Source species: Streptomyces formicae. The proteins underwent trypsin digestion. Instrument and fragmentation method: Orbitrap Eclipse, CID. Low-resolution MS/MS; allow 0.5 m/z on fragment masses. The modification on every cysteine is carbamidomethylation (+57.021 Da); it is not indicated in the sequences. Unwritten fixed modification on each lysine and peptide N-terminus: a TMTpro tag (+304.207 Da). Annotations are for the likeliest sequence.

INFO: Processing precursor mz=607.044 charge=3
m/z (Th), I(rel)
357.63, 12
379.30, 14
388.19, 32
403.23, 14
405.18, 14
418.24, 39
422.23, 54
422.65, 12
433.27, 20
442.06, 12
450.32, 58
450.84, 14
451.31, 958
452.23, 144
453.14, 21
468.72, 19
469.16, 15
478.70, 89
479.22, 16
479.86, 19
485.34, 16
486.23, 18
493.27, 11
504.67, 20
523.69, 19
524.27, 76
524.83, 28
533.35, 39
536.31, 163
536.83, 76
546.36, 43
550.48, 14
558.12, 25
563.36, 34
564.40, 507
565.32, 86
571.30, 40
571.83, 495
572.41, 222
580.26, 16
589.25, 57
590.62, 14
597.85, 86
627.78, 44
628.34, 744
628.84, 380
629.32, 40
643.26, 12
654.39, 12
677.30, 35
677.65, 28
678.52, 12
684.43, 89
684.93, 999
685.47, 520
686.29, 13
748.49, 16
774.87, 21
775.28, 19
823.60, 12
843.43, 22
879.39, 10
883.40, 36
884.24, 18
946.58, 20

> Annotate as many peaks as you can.
b1 at 418.24 | b5 2+ at 422.23 | y1-H2O at 433.27 | y1 at 451.31 | y1 isotope at 452.23 | b6 2+ at 478.70 | b7 2+ at 536.31 | y2-H2O at 546.36 | y2 at 564.40 | y2 isotope at 565.32 | b8 2+ at 571.83 | b9 2+ at 628.34 | y3 at 677.65 | y3 isotope at 678.52 | b10 2+ at 684.93 | b5 at 843.43

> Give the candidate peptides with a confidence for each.
#1 LPQAELDALLK - firm

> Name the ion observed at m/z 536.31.
Assignment for m/z 536.31: b7 2+, i.e. the first 7 residues (LPQAELD), charge 2+.

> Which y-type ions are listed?
y1, y2 and y3.